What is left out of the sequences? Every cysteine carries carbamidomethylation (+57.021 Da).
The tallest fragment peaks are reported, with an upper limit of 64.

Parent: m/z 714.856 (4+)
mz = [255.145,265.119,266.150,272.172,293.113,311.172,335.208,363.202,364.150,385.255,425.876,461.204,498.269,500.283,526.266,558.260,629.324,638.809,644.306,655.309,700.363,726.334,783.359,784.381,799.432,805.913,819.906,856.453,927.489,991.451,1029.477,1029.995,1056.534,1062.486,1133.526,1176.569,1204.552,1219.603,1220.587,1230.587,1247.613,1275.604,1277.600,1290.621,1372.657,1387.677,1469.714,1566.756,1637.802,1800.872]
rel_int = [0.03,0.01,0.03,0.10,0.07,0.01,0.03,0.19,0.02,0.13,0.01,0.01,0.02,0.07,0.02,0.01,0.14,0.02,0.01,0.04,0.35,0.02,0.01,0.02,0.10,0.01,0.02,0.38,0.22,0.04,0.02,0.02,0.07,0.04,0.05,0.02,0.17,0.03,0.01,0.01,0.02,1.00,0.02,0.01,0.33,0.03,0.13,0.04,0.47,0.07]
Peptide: GSHDKETHVAAAAPPPAYEAGVAEDLPR
Probability: 99%
Modified residues: none | Elemental formula: C124H190N36O42 | Matched intensity: 95% | Bonds covered: 18 of 27 | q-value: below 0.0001 | Taxon: Sordaria macrospora | Neutral mass: 2855.395 Da
Assigned peaks:
1275.60,b(13)
1637.80,b(17)
856.45,y(8)
700.36,y(6)
1372.66,b(14)
927.49,y(9)
363.20,int(APPP)
1204.55,b(12)
629.32,y(5)
1469.71,b(15)
385.26,y(3)
272.17,y(2)
799.43,y(7)
1800.87,b(18)
1056.53,y(10)
293.11,int(YE)
500.28,y(4)
1133.53,b(11)
655.31,int(PPPAYE)
1566.76,b(16)
991.45,b(9)
1062.49,b(10)
266.15,int(APP)
1387.68,y(13)
255.15,y(2)-NH3
1219.60,y(11)
1247.61,a(13)
1176.57,a(12)
526.27,int(PPPAY)
1029.48,b(21) 2+
364.15,int(AYE)
558.26,b(11)-H2O 2+
1290.62,y(12)
461.20,int(PAYE)
265.12,int(YE-CO)
425.88,b(13) 3+
311.17,int(AAAP)

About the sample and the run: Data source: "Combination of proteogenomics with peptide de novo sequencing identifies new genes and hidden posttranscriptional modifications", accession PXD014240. Derived from Sordaria macrospora. Recorded for this sample: strain: R19027 (wild type); genotype: wild type; genome: PRJNA391581; material: mycelium; time: 7 days; medium: BMM liquid medium; method: trypsin digestion, pH 8. Proteins were cut into peptides with trypsin.